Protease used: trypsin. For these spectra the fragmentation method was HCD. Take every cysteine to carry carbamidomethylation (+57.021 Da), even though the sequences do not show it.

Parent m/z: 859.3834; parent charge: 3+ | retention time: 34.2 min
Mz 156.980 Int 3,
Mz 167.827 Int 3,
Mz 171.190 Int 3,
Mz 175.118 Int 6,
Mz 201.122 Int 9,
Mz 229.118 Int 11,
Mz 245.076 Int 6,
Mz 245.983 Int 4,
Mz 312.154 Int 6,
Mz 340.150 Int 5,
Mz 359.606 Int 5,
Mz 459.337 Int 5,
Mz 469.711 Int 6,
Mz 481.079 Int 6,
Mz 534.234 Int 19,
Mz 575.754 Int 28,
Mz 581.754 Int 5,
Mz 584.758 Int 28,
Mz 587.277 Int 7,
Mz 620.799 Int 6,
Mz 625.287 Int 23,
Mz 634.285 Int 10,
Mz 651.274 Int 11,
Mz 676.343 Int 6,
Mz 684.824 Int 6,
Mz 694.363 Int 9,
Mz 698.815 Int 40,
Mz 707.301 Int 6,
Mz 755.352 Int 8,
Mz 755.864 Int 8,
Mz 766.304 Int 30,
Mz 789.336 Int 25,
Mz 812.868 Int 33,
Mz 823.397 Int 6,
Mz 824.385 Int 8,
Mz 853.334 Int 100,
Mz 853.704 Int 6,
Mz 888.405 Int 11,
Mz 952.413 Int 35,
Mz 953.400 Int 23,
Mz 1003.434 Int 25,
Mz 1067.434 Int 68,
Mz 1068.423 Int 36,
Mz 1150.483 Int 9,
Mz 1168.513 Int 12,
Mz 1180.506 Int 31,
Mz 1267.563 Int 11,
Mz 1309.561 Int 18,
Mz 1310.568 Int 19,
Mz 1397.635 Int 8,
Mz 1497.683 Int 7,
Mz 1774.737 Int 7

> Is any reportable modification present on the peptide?
Yes. Modification list: oxidation on M20.

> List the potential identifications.
HKAEEVEDETVELDVSDEEM(+15.99)AR
ID confidence: 0.99

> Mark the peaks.
853.334 y7+, 1067.434 y9+, 698.815 b12++, 952.413 y8+, 812.868 b14++, 1180.506 y10+, 766.304 y6+, 584.758 b10++, 575.754 b10-H2O++, 789.336 y7-CH4SO+, 1003.434 y9-CH4SO+, 625.287 b11-H2O++, 1310.568 y11+ 13C, 534.234 b9++, 1309.561 y11+, 1168.513 b10+, 651.274 y5+, 1267.563 b11+, 888.405 y8-CH4SO+, 229.118 internal-EV, 634.285 b11++, 201.122 internal-TV, 694.363 b6+, 1150.483 b10-H2O+, 755.352 b13++, 587.277 y5-CH4SO+, 853.704 p-NH3+++, 676.343 b6-H2O+, 823.397 b7+, 469.711 b8++, 245.076 internal-ED, 175.118 y1+, 581.754 y10-H2O++

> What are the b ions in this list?
b6, b7, b8, b9, b10, b11, b12, b13 and b14.